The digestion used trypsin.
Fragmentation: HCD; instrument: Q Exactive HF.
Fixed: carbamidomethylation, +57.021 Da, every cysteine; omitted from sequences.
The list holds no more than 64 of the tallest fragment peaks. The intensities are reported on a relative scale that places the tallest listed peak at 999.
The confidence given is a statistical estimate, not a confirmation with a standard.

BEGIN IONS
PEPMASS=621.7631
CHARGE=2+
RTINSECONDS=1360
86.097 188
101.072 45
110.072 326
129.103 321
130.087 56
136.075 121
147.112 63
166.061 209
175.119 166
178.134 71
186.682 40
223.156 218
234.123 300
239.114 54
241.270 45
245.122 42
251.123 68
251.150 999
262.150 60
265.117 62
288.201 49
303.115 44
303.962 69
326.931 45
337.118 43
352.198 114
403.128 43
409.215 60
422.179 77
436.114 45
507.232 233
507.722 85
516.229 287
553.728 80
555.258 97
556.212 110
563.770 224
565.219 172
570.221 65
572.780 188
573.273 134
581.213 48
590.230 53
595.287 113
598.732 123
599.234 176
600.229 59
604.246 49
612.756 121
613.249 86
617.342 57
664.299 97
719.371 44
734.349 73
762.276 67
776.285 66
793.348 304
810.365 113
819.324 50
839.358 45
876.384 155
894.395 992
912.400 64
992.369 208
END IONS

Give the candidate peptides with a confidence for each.
LHTES(ph)GEFSR
How sure: 0.98

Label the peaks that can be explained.
175.119: y1, 262.150: y2, 409.215: y3, 595.287: y5, 762.276: y6, 992.369: y8, 565.219: y9(2+), 251.150: b2, 352.198: b3, 245.122: y2-NH3, 664.299: y6-H3PO4, 793.348: y7-H3PO4, 894.395: y8-H3PO4, 516.229: y9-H3PO4(2+), 556.212: y9-H2O(2+), 223.156: a2, 612.756: p-H2O(2+), 613.249: p-NH3(2+), 239.114: int(HT), 86.097: Imm-L/I, 110.072: Imm-H

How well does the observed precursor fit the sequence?
The calculated m/z equals 621.7612; accordingly, the error equals +3.1 ppm.

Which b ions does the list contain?
b2 and b3.

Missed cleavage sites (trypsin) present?
No missed cleavages.

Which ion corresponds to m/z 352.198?
What appears at m/z 352.198 is b3, namely the first 3 residues (LHT), charge 1+.